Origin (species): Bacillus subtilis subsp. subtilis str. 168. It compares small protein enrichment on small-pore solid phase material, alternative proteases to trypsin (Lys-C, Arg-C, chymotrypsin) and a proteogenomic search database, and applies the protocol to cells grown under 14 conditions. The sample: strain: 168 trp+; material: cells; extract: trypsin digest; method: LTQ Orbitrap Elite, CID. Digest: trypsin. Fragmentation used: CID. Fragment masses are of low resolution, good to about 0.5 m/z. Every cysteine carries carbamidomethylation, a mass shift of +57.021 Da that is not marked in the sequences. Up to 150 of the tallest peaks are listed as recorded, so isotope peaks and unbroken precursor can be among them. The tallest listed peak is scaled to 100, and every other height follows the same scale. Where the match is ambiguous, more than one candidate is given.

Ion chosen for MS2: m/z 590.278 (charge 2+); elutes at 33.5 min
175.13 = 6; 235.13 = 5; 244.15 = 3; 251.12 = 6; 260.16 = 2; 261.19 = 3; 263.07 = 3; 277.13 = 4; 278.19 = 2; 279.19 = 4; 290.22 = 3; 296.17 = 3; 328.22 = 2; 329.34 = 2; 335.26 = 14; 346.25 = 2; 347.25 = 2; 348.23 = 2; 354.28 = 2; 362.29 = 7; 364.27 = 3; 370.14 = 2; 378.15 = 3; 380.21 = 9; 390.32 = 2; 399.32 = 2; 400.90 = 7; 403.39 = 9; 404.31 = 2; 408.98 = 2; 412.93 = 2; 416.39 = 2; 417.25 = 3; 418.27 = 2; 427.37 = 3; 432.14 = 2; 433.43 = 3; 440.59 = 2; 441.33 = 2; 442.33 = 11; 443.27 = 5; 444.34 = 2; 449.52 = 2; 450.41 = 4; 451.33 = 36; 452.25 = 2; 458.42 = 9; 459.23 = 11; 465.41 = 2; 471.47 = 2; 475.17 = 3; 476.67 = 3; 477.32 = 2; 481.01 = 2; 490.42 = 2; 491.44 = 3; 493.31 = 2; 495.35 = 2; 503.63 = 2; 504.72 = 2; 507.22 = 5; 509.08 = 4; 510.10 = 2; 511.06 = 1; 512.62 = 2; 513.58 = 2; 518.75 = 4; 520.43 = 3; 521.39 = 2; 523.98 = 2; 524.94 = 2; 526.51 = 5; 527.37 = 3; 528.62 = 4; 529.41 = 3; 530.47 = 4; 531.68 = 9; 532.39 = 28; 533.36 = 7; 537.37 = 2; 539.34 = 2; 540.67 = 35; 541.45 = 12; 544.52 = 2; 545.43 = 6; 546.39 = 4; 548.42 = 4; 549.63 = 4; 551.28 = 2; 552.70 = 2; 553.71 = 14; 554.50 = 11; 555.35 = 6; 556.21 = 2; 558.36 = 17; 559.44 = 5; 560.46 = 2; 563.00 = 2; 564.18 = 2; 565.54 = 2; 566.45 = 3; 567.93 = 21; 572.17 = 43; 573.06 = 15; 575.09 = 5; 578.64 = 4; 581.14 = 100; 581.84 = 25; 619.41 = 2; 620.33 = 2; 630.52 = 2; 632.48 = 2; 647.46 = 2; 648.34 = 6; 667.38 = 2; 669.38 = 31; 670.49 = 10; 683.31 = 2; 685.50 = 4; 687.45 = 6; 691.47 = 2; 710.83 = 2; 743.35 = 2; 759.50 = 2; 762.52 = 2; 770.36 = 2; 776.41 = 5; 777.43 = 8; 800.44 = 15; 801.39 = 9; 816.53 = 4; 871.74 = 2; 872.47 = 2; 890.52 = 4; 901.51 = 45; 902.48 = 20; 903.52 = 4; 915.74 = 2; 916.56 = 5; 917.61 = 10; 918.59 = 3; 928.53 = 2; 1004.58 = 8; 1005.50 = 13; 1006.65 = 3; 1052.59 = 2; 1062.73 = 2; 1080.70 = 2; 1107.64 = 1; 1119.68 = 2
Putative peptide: VYTM(ox)HEIDR
Reliability: 99%
Other possibilities: nothing close
Theoretical neutral mass: 1178.5390 Da; Intensity explained: 33%; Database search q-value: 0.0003; Protein: Arginase (rocF, P39138); Location: 190-198; Taxon: Bacillus subtilis; Neutral mass: 1178.541 Da
Assigned peaks: 175.13 (y1+); 290.22 (y2+); 335.26 (y5++); 346.25 (b3-H2O+); 364.27 (b3+); 403.39 (y3+); 404.31 (y3+ 13C); 459.23 (y7++); 532.39 (y4+); 533.36 (y4+ 13C); 540.67 (y8++); 581.14 (precursor-H2O++); 648.34 (b5+); 669.38 (y5+); 670.49 (y5+ 13C); 777.43 (b6+); 816.53 (y6+); 890.52 (b7+); 917.61 (y7+); 918.59 (y7+ 13C); 1005.50 (b8+); 1006.65 (b8+ 13C)